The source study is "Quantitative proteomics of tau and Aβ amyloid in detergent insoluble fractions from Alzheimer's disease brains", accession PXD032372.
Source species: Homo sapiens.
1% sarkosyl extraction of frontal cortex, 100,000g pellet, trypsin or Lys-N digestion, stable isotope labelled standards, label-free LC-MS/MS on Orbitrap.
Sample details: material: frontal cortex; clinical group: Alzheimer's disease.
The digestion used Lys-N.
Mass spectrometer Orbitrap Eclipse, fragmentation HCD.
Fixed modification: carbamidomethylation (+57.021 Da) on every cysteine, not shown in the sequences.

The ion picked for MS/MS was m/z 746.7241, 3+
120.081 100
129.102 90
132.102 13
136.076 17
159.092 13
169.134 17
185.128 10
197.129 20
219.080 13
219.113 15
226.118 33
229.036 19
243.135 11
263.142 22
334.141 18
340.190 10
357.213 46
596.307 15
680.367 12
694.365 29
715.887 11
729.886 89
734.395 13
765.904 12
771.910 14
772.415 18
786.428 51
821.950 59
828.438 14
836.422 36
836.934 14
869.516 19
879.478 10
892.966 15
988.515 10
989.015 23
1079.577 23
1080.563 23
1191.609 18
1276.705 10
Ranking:
1. KFSLAATRSNDPVAIAFADML 90%
PTMs: none | Error: -0.4 ppm | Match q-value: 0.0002 | Protein: Tropomodulin-2 (TMOD2, Q9NZR1) | Position in protein: 230-250 | Organism: Homo sapiens | Measured neutral mass: 2237.150 Da | Order not shown by the fragments: K1-D11, P12-V13, F17-D19
Ions assigned: y1 (132.102) | y2 (263.142) | b11 (1191.609) | b11 2+ (596.307) | b13 2+ (694.365) | b14 2+ (729.886) | b15 2+ (786.428) | b16 2+ (821.950) | b19 2+ (988.515) | int. PV-CO (169.134) | int. LA (185.128) | int. PV (197.129) | int. AF (219.113) | int. FAD (334.141) | int. LAAT (357.213) | immonium F (120.081) | b19 2+ 13C (989.015)